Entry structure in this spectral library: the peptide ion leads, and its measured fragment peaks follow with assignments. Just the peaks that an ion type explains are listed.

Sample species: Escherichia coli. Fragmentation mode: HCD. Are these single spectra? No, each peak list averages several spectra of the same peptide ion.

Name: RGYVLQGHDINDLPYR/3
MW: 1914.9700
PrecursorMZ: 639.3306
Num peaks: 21
136.076 999 imm Y
175.119 334 y1
418.209 143 y3-NH3
435.235 245 y3
456.245 130 b8++
476.262 180 b4
505.250 146 b9-NH3++
513.760 787 b9++
548.320 514 y4
570.303 113 b10++
589.350 224 b5
633.659 169 p-NH3+++
663.346 117 y5
684.836 286 b12++
717.406 251 b6
746.434 115 a7
760.362 101 y6-NH3
774.426 455 b7
777.389 344 y6
890.473 308 y7
1005.503 412 y8
Match probability: 99%

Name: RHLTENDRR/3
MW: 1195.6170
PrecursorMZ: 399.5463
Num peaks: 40
84.045 56 imm E-H2O
86.097 309 imm L/I
102.055 90 imm E
110.072 430 imm H
112.087 295 imm R-NH3
147.587 84 b2++
157.109 154 y1-H2O
158.092 62 y1-NH3
166.114 999 y2++
175.119 657 y1
204.129 53 b3++
215.114 57 y3-NH3++
223.156 78 int. HL-CO
223.627 50 y3++
245.648 84 b4-H2O++
251.150 84 int. HL
254.653 72 b4++
272.135 70 y4-NH3++
277.141 136 b2-NH3
280.649 287 y4++
294.167 270 b2
314.194 104 y2-NH3
331.220 87 y2
347.513 140 y8+++
379.256 49 a3
393.542 74 p-H2O+++
393.871 665 p-NH3+++
395.693 63 y6++
407.251 98 b3
429.220 62 y3-NH3
452.236 168 y7++
511.759 58 b8++
512.254 131 y8-NH3++
520.765 460 y8++
543.263 114 y4-NH3
609.347 58 a5
637.342 85 b5
672.307 81 y5-NH3
773.355 83 y6-NH3
866.411 216 b7
Match probability: 99%

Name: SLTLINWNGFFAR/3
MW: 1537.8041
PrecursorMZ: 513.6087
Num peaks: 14
120.081 999 imm F
159.092 581 imm W
173.129 995 a2
175.120 274 y1
183.113 131 b2-H2O
201.124 366 b2
246.156 133 y2
284.160 166 b3-H2O
376.194 328 y3-NH3
393.225 369 y3
397.248 144 b4-H2O
597.316 462 y5
711.358 287 y6
1011.478 133 y8
Match probability: 99%